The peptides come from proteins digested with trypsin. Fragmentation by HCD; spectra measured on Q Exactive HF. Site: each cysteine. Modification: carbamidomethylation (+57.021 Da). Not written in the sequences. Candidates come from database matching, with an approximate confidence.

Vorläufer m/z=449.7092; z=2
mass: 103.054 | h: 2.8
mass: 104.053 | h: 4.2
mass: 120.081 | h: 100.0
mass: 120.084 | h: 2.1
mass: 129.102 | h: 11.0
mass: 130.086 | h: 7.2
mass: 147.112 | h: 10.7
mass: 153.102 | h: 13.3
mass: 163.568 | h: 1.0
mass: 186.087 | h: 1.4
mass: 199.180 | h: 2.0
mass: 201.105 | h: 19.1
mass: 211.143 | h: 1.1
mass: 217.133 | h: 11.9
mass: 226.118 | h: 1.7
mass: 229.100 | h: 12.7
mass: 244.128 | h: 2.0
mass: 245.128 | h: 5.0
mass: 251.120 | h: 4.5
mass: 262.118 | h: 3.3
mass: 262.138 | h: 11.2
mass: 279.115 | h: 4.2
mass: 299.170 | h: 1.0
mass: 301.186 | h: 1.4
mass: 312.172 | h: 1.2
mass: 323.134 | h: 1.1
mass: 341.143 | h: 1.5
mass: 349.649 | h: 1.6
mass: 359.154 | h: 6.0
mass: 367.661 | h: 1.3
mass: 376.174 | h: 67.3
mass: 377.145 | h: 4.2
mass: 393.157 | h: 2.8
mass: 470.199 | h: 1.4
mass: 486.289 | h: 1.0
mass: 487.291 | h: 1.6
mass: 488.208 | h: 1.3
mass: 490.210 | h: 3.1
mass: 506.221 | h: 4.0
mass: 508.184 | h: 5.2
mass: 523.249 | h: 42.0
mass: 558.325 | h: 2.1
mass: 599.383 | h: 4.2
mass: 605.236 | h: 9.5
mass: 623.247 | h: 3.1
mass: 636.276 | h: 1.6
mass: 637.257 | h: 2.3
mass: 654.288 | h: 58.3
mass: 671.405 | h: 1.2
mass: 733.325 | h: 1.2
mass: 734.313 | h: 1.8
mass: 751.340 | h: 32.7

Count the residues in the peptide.
Length: 7 residues.

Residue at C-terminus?
Lysine, written K.

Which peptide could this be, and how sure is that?
FPMFNDK
Certainty: 99%

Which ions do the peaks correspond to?
104.053 = imm(M) | 120.081 = imm(F) | 129.102 = y1-H2O | 130.086 = y1-NH3 | 147.112 = y1 | 201.105 = PM-CO internal | 217.133 = a2 | 229.100 = PM internal | 244.128 = y2-H2O | 245.128 = b2 | 251.120 = MF-CO internal | 262.118 = FN internal | 262.138 = y2 | 279.115 = MF internal | 359.154 = y3-NH3 | 367.661 = y6-NH3(2+) | 377.145 = FND internal | 393.157 = MFN internal | 490.210 = PMFN internal | 506.221 = y4-NH3 | 508.184 = MFND internal | 523.249 = y4 | 605.236 = PMFND internal | 636.276 = y5-H2O | 637.257 = y5-NH3 | 654.288 = y5 | 733.325 = y6-H2O | 734.313 = y6-NH3 | 751.340 = y6

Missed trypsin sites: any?
No, none.

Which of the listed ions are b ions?
b2.

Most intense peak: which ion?
The peak at m/z 120.081 is assigned to imm(F), which represents the immonium ion of phenylalanine.

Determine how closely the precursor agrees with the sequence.
We calculate m/z 449.7100, so the error is -1.8 ppm.